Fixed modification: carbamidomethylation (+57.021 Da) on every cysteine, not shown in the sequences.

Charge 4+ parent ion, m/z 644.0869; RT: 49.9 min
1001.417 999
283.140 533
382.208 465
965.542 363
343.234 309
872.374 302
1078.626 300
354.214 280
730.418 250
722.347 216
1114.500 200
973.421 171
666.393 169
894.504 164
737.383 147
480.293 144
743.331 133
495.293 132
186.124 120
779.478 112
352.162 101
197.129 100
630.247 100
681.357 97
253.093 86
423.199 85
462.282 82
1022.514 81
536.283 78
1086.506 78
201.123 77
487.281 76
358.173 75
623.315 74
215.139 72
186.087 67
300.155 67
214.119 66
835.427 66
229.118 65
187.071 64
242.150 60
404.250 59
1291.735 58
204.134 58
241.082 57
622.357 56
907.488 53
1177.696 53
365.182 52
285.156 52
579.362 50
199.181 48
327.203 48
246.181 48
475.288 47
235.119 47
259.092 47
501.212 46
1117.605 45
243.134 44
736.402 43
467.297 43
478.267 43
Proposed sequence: DNERDLEEIPANVIADLSVHPVK (prob. 99%)
Molecular formula: C111H181N31O39 | Monoisotopic mass: 2572.3133 Da | Mass error: +2.0 ppm | Share of listed intensity explained: 77% | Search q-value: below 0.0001 | From protein: Lon protease (lon, B6EHK6)
Peak labels:
1001.42	b8
283.14	int. PAN
382.21	int. PANV
965.54	y9
343.23	y3
872.37	b7
1078.63	y10
730.42	y14^2
1114.50	b9
973.42	a8
666.39	y6
894.50	y8
480.29	y4
743.33	b6
495.29	int. PANVI
186.12	int. NV-CO
779.48	y7
197.13	int. PV
630.25	b5
462.28	y4-H2O
1086.51	a9
201.12	int. LS
487.28	y14^3
215.14	int. LE-CO
186.09	int. AN
300.16	int. IAD
214.12	int. NV
229.12	int. DL
187.07	int. AD
1291.74	y12
241.08	int. EE-H2O
907.49	y17-NH3^2
1177.70	y11
285.16	int. ANV
579.36	y5
327.20	int. NVI
246.18	y2
235.12	int. HP
259.09	int. EE
501.21	b8^2
243.13	int. LE
Apparently also in the isolation window: DHVALGELADGLDFASAVK/3 at m/z 643.33, with b2 253.09, b3 352.16, y4 404.25, b4 423.20, y5 475.29, b5 536.28, y6 622.36, b7 722.35, y7 737.38, b8 835.43, y10 1022.51

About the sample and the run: Sample source (organism): Aliivibrio salmonicida LFI1238. The sample: strain: LFI1238; medium: minimal medium with 1% beta-chitin as sole carbon source; time: mid-exponential phase. Enzyme used for proteolysis: trypsin. Fragmentation was carried out by HCD, with Q Exactive as the instrument.